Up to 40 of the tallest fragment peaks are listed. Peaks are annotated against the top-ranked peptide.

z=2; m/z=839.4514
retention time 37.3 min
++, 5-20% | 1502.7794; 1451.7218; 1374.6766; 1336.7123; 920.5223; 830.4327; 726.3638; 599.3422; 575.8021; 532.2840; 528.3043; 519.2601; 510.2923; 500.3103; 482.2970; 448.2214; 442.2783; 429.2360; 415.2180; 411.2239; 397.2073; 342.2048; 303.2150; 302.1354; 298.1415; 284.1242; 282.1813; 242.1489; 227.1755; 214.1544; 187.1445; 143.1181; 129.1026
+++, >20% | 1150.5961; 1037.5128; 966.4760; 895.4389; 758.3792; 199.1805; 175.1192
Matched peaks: y7 758.3792; y10 1037.5128; y8 895.4389; y11 1150.5961; y9 966.4760; y1 175.1192; a2 199.1805; b2 227.1755; int. LDSV 415.2180; b4 429.2360; b4-H2O 411.2239; b3 342.2048; b5-H2O 510.2923; b5 528.3043; y11++ 575.8021; a5 500.3103; int. DSV-H2O 284.1242; y5 532.2840; int. DSV 302.1354; b9 920.5223; y14 1451.7218; y8++ 448.2214; y10++ 519.2601; y14++ 726.3638
Match: LLDSVIAAHPENTAAR
Confidence: confident
Elemental formula: C72H120N22O24
Error: +2.2 ppm
Matched intensity: 81%
Cleavages seen: 10 of 15
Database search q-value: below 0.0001
Protein's organism: Streptomyces peucetius
Precursor neutral mass: 1676.888 Da
Order not shown by the fragments: P10-E11, N12-A15

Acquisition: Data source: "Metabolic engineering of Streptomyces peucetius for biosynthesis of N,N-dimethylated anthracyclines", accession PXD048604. The origin of the sample is Streptomyces peucetius subsp. caesius. The digesting enzyme was trypsin. Tandem mass spectra were obtained on Q Exactive HF by means of HCD fragmentation.